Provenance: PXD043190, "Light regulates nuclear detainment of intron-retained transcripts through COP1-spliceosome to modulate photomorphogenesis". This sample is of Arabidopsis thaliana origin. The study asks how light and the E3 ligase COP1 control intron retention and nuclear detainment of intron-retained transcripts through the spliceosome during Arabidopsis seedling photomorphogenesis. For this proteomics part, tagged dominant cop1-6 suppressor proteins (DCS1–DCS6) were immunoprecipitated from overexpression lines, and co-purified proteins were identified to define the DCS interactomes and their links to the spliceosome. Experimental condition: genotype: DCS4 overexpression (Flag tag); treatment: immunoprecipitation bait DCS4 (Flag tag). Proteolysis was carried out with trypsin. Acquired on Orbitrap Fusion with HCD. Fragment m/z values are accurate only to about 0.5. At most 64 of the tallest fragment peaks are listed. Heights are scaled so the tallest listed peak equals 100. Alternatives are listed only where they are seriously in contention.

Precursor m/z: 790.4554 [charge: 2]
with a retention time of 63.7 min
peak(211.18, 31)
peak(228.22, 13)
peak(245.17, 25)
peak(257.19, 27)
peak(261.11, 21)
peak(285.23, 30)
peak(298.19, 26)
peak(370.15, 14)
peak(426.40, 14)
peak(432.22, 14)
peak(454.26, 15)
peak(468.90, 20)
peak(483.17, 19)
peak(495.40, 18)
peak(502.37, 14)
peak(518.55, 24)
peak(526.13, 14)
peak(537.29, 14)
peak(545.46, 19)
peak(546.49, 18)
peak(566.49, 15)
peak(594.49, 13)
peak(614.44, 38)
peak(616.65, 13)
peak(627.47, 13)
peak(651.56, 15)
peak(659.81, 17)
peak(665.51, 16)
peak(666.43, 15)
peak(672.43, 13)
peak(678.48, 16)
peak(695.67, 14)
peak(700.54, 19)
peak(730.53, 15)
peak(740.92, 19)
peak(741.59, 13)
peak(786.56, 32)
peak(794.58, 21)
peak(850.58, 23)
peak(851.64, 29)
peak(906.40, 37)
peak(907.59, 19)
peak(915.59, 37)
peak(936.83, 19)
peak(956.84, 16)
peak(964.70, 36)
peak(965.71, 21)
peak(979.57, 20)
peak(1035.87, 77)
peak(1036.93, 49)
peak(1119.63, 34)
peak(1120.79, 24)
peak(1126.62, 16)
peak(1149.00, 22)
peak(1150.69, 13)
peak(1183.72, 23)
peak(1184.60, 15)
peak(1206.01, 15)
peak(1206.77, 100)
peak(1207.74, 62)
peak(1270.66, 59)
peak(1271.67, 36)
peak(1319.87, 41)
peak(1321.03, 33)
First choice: KPVVAAVEGLALGGGLE
Probability: 99%
Modified residues: none
Formula: C71H122N18O22
Calculated monoisotopic mass: 1578.8981 Da
Mass error: -1.2 ppm
Cleavages seen: 9 of 16
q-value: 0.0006
Termini: one end was not made by the enzyme
Order not shown by the fragments: K1-A5, L16-E17
What each peak is: 261.11 = y2; 426.40 = b9^2; 432.22 = y5; 495.40 = b5; 518.55 = b11^2; 545.46 = y6; 566.49 = b6; 665.51 = b7; 786.56 = y9; 794.58 = b8; 851.64 = b9; 915.59 = y10; 964.70 = b10; 965.71 = b10 iso1; 1035.87 = b11; 1036.93 = b11 iso1; 1319.87 = b15; 1321.03 = b15 iso1